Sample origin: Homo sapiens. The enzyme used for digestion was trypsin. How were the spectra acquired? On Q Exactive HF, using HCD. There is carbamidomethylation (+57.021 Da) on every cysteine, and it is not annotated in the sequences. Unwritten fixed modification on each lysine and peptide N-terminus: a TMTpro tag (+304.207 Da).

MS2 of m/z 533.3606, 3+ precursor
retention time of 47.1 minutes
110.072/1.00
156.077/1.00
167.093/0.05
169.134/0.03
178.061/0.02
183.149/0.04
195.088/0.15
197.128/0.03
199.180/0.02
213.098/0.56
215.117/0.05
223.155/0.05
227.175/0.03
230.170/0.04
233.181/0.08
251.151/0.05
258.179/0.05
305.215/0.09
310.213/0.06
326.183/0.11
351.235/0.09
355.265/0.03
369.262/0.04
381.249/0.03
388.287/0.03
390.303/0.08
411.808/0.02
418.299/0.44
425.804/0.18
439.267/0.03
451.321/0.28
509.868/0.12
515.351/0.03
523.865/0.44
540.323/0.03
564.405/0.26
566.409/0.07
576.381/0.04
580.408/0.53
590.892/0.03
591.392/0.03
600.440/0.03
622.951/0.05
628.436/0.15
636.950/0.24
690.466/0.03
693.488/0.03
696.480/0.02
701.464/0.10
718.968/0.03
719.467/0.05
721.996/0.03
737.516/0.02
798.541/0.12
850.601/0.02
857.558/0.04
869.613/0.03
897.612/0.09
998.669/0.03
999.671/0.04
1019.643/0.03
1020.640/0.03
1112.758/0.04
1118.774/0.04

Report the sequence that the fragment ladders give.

The precursor appears at m/z 533.3606 with charge 3+; its neutral mass is 1597.060 Da.

Here is the y series, read from the C-terminus and starting from water plus a proton (19.018):
y1 451.321: +432.303 = K(+304.21)
y2 564.405: +113.084 = L/I
y3 701.464: +137.059 = H
y(n) 857.558: +156.094 = tentatively R, or G + V, order unknown
Remainder from the last y ion to MH+: 740.51 = a gap (residues unknown)

From the N-terminus, the b series, with one proton (1.007) as its origin:
b1 418.299: +417.292 = L/I with the terminal +304.21
b2 515.351: +97.052 = P
b3 628.436: +113.085 = L/I
b5 798.541: +170.105 = tentatively A + V, or G + L/I, order unknown
b6 897.612: +99.071 = V
Whole peptide (MH+, less water) minus the last b ion: 682.44 = a gap (residues unknown)

Between the cleavages of b 628.436 and y 857.558, by the precursor mass: 113.08 = L/I
Between the cleavages of b 798.541 and y 857.558, by the precursor mass: 57.02 = G

The assignment is IPILGVHLK, and calculation gives its mass as 1597.058 Da. The ladders do not distinguish L from I.

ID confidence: almost certain, 99%
Peak assignments: 451.321 y1 +K; 564.405 y2 +L; 701.464 y3 +H; 351.235 y3(2+); 857.558 y5 +GV; 590.892 y8(2+) +PIL; 418.299 b1 +I; 515.351 b2 +P; 628.436 b3 +I; 798.541 b5 +LG; 897.612 b6 +V; 390.303 a1; 600.440 a3; 869.613 a6; 381.249 int PILG; 110.072 imm(H); 305.215 intact tag; 591.392 y8(2+) isotope